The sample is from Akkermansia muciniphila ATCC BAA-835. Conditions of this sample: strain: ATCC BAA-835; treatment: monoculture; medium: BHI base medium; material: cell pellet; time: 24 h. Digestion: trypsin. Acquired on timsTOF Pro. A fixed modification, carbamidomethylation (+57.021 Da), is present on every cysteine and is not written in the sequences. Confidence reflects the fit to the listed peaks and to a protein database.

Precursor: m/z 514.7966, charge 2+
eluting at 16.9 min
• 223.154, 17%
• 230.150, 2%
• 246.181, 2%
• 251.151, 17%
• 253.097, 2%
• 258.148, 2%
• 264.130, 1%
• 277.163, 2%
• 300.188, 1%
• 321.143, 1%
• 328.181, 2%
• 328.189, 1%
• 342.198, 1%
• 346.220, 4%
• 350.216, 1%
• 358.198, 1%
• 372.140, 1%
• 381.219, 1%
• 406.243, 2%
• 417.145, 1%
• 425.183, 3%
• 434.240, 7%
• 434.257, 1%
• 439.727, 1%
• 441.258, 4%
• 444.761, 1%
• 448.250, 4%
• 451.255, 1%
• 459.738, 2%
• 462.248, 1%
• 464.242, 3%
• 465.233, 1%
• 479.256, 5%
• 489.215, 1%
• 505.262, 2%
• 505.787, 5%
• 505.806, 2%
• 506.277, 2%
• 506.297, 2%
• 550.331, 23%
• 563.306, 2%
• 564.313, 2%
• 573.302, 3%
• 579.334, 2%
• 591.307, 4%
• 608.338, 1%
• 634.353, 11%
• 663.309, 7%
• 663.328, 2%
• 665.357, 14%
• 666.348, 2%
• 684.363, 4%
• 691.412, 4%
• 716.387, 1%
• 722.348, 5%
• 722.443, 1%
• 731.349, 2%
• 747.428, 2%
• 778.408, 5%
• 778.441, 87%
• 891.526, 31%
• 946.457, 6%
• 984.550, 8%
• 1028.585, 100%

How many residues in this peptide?
8 residues long.

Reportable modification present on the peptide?
No.

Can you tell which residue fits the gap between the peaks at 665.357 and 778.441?
The observed gap, 113.084, agrees with the residue mass of leucine or isoleucine (L/I), 113.084.

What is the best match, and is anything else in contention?
HILDVLYR [99%]

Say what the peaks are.
* 550.33 = y4
* 665.36 = y5
* 778.44 = y6
* 891.53 = y7
* 251.15 = b2
* 479.26 = b4
* 691.41 = b6
* 434.24 = y3-17
* 346.22 = b3-18
* 223.15 = a2
* 505.79 = parent-18^2
* 506.28 = parent-17^2
* 1028.59 = parent
* 342.20 = internal ILD

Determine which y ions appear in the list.
y4, y5, y6 and y7.